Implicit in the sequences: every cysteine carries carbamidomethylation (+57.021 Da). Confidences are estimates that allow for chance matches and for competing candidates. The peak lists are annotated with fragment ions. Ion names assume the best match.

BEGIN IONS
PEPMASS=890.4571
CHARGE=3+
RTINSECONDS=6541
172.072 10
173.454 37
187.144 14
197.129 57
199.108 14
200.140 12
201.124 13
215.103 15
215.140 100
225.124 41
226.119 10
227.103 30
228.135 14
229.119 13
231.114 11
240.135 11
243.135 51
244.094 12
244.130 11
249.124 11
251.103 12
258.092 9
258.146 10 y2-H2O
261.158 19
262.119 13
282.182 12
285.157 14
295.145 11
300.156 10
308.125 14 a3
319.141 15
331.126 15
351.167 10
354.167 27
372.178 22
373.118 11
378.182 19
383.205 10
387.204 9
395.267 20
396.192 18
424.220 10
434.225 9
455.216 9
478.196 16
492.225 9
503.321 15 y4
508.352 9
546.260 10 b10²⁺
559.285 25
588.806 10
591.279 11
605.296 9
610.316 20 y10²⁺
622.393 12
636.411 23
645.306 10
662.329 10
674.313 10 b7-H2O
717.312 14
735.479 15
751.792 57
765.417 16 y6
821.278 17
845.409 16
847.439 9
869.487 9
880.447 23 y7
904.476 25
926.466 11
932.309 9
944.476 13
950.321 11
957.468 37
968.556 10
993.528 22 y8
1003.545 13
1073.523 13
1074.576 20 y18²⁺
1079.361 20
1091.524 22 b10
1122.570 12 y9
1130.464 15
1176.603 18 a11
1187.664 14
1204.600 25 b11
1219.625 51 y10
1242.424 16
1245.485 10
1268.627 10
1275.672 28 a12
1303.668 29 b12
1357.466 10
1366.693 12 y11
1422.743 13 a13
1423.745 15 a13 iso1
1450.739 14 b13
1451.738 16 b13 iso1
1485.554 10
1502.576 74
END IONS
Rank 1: GN[+0.9840]YSVGLRDQLVFPEIDFDKVEK, 80%; alternatively GNYSVGLRDQ[+0.9840]LVFPEIDFDKVEK, 5%
Positional isomers that this scan does not fully resolve.
Taxon: Fusobacterium nucleatum

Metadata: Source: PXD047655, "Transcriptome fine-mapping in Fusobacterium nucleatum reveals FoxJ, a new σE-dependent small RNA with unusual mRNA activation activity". The biological source of the sample is Fusobacterium nucleatum subsp. nucleatum ATCC 23726. Experimental condition: strain: ATCC 23726; material: cells; genome: NZ_CP028109.1. Enzymatic digestion was performed using trypsin. How were the spectra acquired? On Orbitrap Fusion, using HCD.